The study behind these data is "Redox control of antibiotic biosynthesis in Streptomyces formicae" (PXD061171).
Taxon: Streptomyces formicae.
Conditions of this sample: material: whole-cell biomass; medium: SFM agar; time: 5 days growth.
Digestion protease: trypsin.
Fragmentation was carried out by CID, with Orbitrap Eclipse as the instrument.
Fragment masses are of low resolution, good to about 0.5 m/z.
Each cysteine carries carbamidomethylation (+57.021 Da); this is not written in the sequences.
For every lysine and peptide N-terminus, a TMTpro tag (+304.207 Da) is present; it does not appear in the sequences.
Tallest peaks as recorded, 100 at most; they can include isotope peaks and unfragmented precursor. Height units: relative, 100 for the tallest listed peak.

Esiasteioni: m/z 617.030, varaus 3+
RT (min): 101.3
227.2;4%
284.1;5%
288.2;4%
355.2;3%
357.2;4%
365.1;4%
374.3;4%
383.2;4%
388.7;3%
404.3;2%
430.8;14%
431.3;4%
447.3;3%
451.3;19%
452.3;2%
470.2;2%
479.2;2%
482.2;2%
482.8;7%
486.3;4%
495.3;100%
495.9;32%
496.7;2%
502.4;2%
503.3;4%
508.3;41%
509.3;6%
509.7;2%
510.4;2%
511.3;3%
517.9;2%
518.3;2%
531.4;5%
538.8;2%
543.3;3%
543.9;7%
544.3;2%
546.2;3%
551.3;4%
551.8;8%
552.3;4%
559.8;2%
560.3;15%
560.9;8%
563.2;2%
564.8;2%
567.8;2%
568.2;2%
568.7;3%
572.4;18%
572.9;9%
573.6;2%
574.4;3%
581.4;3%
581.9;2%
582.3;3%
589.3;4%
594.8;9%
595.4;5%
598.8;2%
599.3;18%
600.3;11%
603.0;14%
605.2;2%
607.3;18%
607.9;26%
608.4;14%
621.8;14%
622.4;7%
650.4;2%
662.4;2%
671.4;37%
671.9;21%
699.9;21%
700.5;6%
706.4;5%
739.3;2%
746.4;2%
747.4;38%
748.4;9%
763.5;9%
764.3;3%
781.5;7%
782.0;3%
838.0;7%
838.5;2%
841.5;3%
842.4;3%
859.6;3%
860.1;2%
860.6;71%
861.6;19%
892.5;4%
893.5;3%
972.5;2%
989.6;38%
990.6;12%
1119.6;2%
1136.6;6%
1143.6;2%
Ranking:
#1 LLSELPEGVVGYLR	secure
Elemental formula: C79[13C]7H142N18[15N]2O24; Calculated mass: 1848.0681 Da; Intensity explained: 60%; Bonds covered: 11 of 13; Protein match: Alpha-glucosidase/glycosyl hydrolase (KY5_0699, A0A291Q2K4); Protein's organism: Streptomyces formicae; Neutral mass: 1848.068 Da
Explained peaks: 495.3 is y9²⁺ | 860.6 is b5 | 508.3 is y4 | 989.6 is y9 | 747.4 is b4 | 671.4 is b10²⁺ | 699.9 is b11²⁺ | 451.3 is y3 | 861.6 is b5+i | 572.4 is b8²⁺ | 607.3 is y5 | 621.8 is b9²⁺ | 430.8 is b5²⁺ | 990.6 is y9+i | 763.5 is y7 | 748.4 is b4+i | 551.8 is y10²⁺ | 838.0 is b13²⁺ | 781.5 is b12²⁺ | 509.3 is y4+i | 531.4 is b2 | 706.4 is y6 | 288.2 is y2 | 589.3 is y5-H2O | 892.5 is y8 | 764.3 is y7+i | 1143.6 is b8 | 452.3 is y3+i